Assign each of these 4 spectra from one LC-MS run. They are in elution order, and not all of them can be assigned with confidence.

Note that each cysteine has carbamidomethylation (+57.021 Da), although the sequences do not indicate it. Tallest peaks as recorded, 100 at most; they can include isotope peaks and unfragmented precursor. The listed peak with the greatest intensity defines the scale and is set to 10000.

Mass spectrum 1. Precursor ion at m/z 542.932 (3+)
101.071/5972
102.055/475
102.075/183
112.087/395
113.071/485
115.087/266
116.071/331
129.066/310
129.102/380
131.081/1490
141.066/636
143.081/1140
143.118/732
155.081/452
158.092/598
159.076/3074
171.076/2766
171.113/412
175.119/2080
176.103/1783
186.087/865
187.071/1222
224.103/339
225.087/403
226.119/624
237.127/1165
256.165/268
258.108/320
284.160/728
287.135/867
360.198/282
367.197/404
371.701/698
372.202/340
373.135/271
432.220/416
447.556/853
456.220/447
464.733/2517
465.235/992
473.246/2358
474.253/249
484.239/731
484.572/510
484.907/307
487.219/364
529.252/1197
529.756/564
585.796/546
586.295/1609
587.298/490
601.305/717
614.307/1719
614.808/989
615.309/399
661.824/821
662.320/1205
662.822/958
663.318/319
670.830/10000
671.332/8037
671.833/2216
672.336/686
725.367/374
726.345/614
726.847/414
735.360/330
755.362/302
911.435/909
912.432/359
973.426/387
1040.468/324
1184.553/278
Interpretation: TGQP(ox)GLEGERGPP(ox)GSR (confidence 0.75)
Measured neutral mass: 1625.774 Da
Explained peaks:
ion	m/z
Imm-Q	101.071
Imm-E	102.055
Imm-Q isotope	102.075
Imm-R-NH3	112.087
a2	131.081
b2-H2O	141.066
int(P(ox)G-CO)	143.081
int(GL-CO)	143.118
int(GP)	155.081
y1-NH3	158.092
b2	159.076
int(P(ox)G)	171.076
int(GL)	171.113
y1	175.119
int(GQ)	186.087
int(EG)	187.071
int(P(ox)GS)	258.108
int(P(ox)GL)	284.160
b3	287.135
y7++	371.701
y7++ isotope	372.202
y4	432.220
y13+++	447.556
y9-NH3++	456.220
y9++	464.733
y9++ isotope	465.235
y10++	529.252
y10++ isotope	529.756
y11++	585.796
y6	586.295
y6 isotope	587.298
y12++	614.307
y12++ isotope	614.808
y12++ 2nd isotope	615.309
y13-H2O++	661.824
y13-NH3++	662.320
y13-NH3++ isotope	662.822
y13-NH3++ 2nd isotope	663.318
y13++	670.830
y13++ isotope	671.332
y13++ 2nd isotope	671.833
y13++ 3rd isotope	672.336
y7-NH3	725.367
y14-NH3++	726.345
y14-NH3++ isotope	726.847
y9-NH3	911.435
y9-NH3 isotope	912.432
y10-NH3	1040.468

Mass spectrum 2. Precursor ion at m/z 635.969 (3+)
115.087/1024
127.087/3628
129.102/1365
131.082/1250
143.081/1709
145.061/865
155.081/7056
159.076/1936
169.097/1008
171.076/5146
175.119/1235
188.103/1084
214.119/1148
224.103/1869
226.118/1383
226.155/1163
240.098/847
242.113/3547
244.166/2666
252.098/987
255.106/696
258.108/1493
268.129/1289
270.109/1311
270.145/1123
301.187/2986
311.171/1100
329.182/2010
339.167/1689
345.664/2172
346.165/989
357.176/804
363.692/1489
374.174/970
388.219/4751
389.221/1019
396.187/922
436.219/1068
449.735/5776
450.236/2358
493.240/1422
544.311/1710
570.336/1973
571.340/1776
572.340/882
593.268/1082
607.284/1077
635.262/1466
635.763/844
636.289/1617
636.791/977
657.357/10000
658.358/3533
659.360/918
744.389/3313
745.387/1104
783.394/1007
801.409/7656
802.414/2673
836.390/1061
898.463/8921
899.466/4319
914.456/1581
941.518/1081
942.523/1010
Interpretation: DGPP(ox)GPAGNTGAPGSP(ox)GVSGPK (confidence 0.30)
Measured neutral mass: 1904.885 Da
Explained peaks:
ion	m/z
int(GP-CO)	127.087
y1-H2O	129.102
int(TG-CO)	131.082
int(P(ox)G-CO)	143.081
a2	145.061
int(GP)	155.081
int(TG)	159.076
int(PA)	169.097
int(P(ox)G)	171.076
int(GPA)	226.118
y2-H2O	226.155
int(GSP(ox)-H2O)	240.098
a3	242.113
y2	244.166
b3-H2O	252.098
int(GSP(ox))	258.108
int(GPP(ox))	268.129
b3	270.109
int(P(ox)GV)	270.145
y3	301.187
y7++	329.182
int(P(ox)GPA)	339.167
int(SP(ox)GV)	357.176
y8-H2O++	363.692
y4	388.219
y4 isotope	389.221
int(P(ox)GPAG)	396.187
int(PP(ox)GPA)	436.219
y10++	449.735
y10++ isotope	450.236
int(PP(ox)GPAG)	493.240
y6	544.311
y7	657.357
y7 isotope	658.358
y7 2nd isotope	659.360
y8	744.389
y8 isotope	745.387
y9-H2O	783.394
y9	801.409
y9 isotope	802.414
y10	898.463
y10 isotope	899.466

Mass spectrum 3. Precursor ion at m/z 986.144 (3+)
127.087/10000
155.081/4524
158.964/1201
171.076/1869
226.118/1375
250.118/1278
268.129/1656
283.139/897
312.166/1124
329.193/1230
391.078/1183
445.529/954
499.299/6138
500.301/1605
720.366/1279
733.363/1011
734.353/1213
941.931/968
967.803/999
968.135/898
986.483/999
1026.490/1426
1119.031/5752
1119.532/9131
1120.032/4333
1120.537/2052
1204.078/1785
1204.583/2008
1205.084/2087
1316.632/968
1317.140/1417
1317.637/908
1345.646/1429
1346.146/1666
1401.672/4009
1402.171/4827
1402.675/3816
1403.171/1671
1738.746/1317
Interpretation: GPP(ox)GPQGLP(ox)GLAGTAGEP(ox)GRDGNPGSDGLPGR (confidence 0.35)
Measured neutral mass: 2955.410 Da
Explained peaks:
ion	m/z
a2	127.087
b2	155.081
int(P(ox)G)	171.076
int(PQ)	226.118
b3-H2O	250.118
b3	268.129
int(GPQ)	283.139
y3-NH3	312.166
y3	329.193
y5	499.299
y5 isotope	500.301
b8	720.366
y15++	734.353
y20++	941.931
y11	1026.490
y24++	1119.031
b25-H2O++	1119.532
b25-H2O++ isotope	1120.032
b25-H2O++ 2nd isotope	1120.537
y26++	1204.078
y26++ isotope	1204.583
y26++ 2nd isotope	1205.084
y28++	1316.632
y28++ isotope	1317.140
y28++ 2nd isotope	1317.637
y30++	1401.672
y30++ isotope	1402.171
y30++ 2nd isotope	1402.675
y30++ 3rd isotope	1403.171

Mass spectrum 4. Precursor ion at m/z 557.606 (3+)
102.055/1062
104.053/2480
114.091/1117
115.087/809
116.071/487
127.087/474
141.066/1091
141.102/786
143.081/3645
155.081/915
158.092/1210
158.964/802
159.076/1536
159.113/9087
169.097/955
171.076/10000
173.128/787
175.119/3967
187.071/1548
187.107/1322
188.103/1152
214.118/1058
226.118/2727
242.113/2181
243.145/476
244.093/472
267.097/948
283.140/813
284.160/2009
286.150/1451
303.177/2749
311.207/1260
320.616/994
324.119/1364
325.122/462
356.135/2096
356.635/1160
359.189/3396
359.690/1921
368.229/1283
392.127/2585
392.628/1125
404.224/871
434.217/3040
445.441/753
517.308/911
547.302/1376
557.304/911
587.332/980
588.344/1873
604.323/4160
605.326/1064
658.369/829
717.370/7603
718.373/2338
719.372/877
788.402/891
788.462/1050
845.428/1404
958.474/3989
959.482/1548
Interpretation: GEMGPAGIP(ox)GAP(ox)GLMGAR (confidence 0.75)
Measured neutral mass: 1669.796 Da
Explained peaks:
ion	m/z
Imm-E	102.055
Imm-M	104.053
y1-NH3	158.092
a2	159.076
y1	175.119
b2	187.071
int(GPA)	226.118
int(P(ox)GA)	242.113
int(GPAG)	283.140
int(GIP(ox))	284.160
y3-NH3	286.150
y3	303.177
y7++	359.189
y7++ isotope	359.690
y4	434.217
y5	547.302
y6	604.323
y6 isotope	605.326
y7	717.370
y7 isotope	718.373
y7 2nd isotope	719.372
y8	788.402
y9	845.428
y10	958.474
y10 isotope	959.482

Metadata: Derived from Homo sapiens. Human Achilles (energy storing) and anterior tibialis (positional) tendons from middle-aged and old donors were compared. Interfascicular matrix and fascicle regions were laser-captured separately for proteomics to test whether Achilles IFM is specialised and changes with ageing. Experimental condition: material: Achilles tendon; extract: interfascicular matrix (laser capture). Proteolysis: trypsin. Instrument for these spectra: Q Exactive.